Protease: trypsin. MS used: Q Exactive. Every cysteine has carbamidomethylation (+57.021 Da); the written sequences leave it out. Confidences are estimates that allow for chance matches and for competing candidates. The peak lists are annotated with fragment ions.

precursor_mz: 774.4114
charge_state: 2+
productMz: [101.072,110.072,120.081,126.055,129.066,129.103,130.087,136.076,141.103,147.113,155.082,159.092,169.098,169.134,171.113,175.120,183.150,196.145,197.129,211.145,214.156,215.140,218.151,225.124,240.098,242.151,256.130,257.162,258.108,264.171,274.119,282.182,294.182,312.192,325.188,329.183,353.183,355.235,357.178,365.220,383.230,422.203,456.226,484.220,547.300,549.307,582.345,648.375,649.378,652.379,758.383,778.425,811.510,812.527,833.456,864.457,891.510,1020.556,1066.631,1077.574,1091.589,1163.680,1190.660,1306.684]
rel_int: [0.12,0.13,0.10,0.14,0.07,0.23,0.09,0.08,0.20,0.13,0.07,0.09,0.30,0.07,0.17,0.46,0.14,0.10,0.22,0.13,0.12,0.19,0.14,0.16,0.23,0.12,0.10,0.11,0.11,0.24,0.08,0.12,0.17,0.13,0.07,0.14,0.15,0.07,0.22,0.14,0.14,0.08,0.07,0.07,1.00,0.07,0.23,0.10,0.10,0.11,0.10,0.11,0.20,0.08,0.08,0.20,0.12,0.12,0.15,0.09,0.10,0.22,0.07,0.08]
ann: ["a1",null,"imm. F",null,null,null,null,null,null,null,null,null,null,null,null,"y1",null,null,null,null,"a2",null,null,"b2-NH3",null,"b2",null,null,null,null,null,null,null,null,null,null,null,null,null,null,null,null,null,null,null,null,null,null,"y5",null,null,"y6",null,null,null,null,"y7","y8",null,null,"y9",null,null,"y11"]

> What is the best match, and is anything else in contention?
* QLNTAELEQAFKR (prob. 0.99)

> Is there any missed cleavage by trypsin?
Missed sites: 1, after K12.

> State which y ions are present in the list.
y1, y5, y6, y7, y8, y9 and y11.

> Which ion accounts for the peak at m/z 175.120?
The peak at m/z 175.120 belongs to y1, i.e. the last residue (R), charge 1+.

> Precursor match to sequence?
Expected m/z 774.4125; deviation -1.4 ppm.